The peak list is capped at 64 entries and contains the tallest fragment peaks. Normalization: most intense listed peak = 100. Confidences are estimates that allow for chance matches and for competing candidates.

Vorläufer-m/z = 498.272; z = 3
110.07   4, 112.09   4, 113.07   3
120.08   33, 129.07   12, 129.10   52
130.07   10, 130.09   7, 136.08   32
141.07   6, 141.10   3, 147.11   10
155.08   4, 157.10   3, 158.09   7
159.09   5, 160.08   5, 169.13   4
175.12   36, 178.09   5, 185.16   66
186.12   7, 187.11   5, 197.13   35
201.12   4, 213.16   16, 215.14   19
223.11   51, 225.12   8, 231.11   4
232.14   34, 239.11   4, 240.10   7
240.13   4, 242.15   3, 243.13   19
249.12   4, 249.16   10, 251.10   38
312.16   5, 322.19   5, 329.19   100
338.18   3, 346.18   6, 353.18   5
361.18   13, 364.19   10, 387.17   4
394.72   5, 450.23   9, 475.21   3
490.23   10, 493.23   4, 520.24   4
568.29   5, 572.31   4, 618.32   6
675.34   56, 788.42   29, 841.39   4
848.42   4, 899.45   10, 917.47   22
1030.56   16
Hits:
  VLSYIEIGKEEGR, near certain, 99%
Calculated mass: 1491.7933 Da
Share of listed intensity explained: 43%
Observed mass: 1491.794 Da
Order taken from the database: V1-L2, S3-Y4
Assigned peaks:
| m/z | ion |
|---|---|
| 112.09 | imm(R-NH3) |
| 136.08 | imm(Y) |
| 158.09 | y1-NH3 |
| 175.12 | y1 |
| 185.16 | a2 |
| 213.16 | b2 |
| 232.14 | y2 |
| 338.18 | y6²⁺ |
| 346.18 | internal LSY-H2O |
| 361.18 | y3 |
| 364.19 | internal LSY |
| 394.72 | y7²⁺ |
| 450.23 | y8-H2O²⁺ |
| 490.23 | y4 |
| 493.23 | internal SYIE |
| 618.32 | y5 |
| 675.34 | y6 |
| 788.42 | y7 |
| 899.45 | y8-H2O |
| 917.47 | y8 |
| 1030.56 | y9 |

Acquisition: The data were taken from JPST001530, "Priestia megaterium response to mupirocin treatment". The origin of the sample is Priestia megaterium NBRC 15308 = ATCC 14581. Proteomic analysis of Priestia megaterium cells on a Q Exactive mass spectrometer. Conditions of this sample: strain: NBRC 15308 (ATCC 14581). The peptides come from proteins digested with trypsin. The measurements were made on Q Exactive.